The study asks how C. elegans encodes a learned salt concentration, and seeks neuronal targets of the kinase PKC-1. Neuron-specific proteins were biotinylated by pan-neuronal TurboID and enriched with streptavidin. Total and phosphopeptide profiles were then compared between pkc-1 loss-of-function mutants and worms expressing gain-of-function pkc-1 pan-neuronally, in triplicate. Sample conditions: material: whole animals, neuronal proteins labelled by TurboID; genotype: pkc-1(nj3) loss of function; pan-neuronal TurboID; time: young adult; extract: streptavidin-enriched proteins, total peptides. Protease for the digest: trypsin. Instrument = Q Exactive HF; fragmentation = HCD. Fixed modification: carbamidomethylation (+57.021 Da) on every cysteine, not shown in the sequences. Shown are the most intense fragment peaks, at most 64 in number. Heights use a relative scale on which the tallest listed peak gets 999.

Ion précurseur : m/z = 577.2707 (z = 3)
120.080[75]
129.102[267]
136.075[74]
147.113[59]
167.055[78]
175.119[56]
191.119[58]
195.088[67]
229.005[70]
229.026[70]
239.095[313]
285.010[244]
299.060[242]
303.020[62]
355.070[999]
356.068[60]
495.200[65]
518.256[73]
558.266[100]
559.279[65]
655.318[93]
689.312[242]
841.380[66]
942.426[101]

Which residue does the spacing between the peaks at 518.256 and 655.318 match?
Between the peaks lies a gap of 137.062, matching histidine (H), for which the residue mass is 137.059.

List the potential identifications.
HGYSLMVTADHGNAEK, confident

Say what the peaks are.
m/z 129.102: y1-H2O
m/z 689.312: b6
m/z 942.426: y9
m/z 558.266: b5
m/z 655.318: y6
m/z 136.075: imm Y
m/z 518.256: y5
m/z 195.088: b2
m/z 841.380: y8
m/z 147.113: y1

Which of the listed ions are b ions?
b2, b5 and b6.

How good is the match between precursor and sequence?
From the calculated m/z, 577.2703, an error of +0.8 ppm follows.

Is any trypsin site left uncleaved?
No missed sites.